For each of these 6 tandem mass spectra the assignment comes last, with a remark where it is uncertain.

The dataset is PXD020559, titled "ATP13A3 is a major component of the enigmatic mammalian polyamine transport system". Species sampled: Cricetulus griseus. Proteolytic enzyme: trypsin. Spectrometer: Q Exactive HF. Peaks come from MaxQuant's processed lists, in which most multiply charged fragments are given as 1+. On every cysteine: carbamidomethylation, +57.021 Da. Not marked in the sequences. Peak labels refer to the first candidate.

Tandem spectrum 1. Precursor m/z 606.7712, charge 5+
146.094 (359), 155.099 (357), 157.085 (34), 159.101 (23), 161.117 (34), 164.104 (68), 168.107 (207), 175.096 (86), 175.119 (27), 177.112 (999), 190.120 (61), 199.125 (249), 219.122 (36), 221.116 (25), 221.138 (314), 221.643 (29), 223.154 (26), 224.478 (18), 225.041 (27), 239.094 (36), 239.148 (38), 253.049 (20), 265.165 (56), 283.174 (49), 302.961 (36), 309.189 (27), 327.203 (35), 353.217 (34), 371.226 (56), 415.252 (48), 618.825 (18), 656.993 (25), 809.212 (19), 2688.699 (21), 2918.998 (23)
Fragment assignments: nothing assigned
Potential peptides: no confident match
Observed mass: 3028.820 Da

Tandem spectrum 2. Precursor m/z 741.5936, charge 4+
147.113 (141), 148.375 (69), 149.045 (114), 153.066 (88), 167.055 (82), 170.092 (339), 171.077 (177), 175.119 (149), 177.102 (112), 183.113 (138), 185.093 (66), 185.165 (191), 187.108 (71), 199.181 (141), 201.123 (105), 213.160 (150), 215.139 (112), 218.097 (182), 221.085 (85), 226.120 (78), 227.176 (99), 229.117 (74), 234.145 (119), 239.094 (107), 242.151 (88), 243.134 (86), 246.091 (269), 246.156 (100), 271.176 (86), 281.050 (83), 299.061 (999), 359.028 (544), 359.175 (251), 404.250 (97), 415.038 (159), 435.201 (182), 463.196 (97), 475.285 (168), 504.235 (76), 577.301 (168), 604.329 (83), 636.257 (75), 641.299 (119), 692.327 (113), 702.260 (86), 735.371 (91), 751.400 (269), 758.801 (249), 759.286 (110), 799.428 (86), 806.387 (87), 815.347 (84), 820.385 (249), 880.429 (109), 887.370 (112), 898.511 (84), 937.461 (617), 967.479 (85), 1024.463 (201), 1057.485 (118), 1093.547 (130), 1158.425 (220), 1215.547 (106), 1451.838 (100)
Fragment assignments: nothing assigned
Potential peptides: not identified
Observed mass: 2962.345 Da

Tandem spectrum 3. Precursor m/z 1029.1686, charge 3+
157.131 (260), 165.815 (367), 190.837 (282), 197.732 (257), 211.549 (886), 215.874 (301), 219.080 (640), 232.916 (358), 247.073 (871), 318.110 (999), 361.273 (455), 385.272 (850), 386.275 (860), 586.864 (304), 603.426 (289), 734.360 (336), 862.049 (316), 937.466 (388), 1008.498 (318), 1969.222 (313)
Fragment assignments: nothing assigned
Potential peptides: no confident match
Observed mass: 3084.484 Da

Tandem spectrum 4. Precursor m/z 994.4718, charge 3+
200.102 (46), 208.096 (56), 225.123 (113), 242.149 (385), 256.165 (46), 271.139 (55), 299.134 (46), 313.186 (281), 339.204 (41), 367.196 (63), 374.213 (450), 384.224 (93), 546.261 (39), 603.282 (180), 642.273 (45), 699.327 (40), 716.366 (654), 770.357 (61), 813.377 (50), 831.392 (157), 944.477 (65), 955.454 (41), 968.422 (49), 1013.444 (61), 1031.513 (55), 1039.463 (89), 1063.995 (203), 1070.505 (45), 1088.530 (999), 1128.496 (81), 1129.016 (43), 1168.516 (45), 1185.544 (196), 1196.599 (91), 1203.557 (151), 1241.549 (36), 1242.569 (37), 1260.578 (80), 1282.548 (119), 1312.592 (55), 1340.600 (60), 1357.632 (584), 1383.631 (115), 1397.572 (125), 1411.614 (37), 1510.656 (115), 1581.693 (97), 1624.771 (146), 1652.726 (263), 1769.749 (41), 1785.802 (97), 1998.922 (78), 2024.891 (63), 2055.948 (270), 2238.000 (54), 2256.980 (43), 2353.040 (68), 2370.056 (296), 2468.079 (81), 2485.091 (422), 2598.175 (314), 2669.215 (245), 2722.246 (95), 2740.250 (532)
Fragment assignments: nothing assigned
Potential peptides: unknown
Observed mass: 2980.394 Da

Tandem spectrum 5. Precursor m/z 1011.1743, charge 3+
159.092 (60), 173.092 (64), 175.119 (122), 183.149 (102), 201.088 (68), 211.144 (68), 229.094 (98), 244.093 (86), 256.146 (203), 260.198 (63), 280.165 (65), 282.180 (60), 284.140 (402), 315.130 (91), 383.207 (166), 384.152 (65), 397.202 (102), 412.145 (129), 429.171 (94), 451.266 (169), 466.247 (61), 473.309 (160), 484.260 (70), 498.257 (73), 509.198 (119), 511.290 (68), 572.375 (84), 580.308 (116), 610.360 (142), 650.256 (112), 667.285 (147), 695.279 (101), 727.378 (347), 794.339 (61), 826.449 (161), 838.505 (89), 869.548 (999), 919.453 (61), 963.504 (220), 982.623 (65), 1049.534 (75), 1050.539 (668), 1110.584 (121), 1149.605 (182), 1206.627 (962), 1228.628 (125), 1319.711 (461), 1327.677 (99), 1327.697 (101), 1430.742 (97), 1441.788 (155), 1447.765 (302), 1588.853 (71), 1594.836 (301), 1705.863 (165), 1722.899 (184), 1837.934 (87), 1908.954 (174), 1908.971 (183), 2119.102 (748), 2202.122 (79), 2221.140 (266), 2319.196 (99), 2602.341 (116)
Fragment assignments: 159.092: immonium W, 173.092: a2, 175.119: y1, 183.149: int PI-CO, 201.088: b2, 211.144: int PI, 229.094: int NN, 244.093: int EN, 256.146: int PW-CO, 282.180: int PIA, 284.140: int PW, 315.130: b3, 383.207: int PWV, 412.145: b4-NH3, 429.171: b4, 451.266: y3, 509.198: b5-NH3, 580.308: y4, 695.279: b6-NH3, 727.378: y5, 794.339: b7-NH3, 826.449: y6, 963.504: y7, 1050.539: y8, 1110.584: y19²⁺, 1149.605: y9, 1206.627: y10, 1319.711: y11, 1430.742: y12-NH3, 1447.765: y12, 1594.836: y13, 1705.863: y14-NH3, 1722.899: y14, 1837.934: y15, 1908.954: y16, 2119.102: y18, 2202.122: y19-H2O, 2319.196: y20, 2602.341: y22
Potential peptides:
1. AENNPWVTPIADQFQLGVSHVFEYIR via the M+1 peak	90%
Observed mass: 3030.501 Da (M+1 peak) | Order taken from the database: A1-E2, P5-W6, P9-I10, Y24-I25

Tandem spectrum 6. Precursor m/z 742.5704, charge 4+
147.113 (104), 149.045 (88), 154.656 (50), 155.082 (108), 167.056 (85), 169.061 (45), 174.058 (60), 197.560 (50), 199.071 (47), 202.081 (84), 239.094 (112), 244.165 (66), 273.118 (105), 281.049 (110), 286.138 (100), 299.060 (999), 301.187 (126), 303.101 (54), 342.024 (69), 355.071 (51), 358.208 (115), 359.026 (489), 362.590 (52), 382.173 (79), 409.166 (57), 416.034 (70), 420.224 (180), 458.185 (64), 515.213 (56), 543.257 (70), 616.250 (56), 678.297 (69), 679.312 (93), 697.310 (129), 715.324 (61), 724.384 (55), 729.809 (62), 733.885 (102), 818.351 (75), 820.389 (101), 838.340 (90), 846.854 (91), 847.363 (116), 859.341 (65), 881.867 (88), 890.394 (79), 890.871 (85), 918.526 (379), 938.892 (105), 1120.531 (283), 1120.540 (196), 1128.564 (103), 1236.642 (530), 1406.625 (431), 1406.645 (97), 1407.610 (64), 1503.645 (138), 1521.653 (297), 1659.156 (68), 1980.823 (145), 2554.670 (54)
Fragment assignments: nothing assigned
Potential peptides: unknown
Observed mass: 2966.252 Da